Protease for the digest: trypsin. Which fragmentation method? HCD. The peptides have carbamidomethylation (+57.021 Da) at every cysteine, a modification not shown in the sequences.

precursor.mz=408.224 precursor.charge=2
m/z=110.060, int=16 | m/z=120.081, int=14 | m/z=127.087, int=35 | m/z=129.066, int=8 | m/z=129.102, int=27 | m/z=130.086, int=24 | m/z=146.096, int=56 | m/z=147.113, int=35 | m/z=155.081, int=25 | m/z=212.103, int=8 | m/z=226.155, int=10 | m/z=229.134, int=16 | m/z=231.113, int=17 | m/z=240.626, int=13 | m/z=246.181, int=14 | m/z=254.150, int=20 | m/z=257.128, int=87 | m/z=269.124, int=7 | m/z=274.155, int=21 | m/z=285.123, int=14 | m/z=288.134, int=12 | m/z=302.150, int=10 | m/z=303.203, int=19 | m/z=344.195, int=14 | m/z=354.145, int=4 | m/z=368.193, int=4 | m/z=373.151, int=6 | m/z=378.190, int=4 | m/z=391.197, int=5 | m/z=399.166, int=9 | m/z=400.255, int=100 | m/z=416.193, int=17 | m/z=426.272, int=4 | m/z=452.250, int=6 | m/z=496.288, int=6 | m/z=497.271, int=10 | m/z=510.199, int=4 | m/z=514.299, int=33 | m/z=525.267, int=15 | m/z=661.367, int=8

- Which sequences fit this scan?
  [+26.0157]-QFNPGVK - 90%

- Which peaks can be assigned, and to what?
  imm(F) at 120.081 | a_1 at 127.087 | y_1-H2O at 129.102 | y_1-NH3 at 130.086 | y_1 at 147.113 | b_1 at 155.081 | internal NP at 212.103 | y_2 at 246.181 | internal PGV at 254.150 | internal NPG at 269.124 | a_2 at 274.155 | b_2-NH3 at 285.123 | b_2 at 302.150 | y_3 at 303.203 | internal NPGV at 368.193 | b_3-NH3 at 399.166 | y_4 at 400.255 | b_3 at 416.193 | y_5-NH3 at 497.271 | y_5 at 514.299 | y_6 at 661.367

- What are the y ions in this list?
  y1, y2, y3, y4, y5 and y6.

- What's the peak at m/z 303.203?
  The signal at m/z 303.203 is annotated y_3: the last 3 residues (GVK), charge 1+.

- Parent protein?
  Kininogen-1 (Kng1, O08677), residues 43 to 49 (shared; other genes: 1).

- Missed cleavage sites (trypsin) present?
  No site was missed.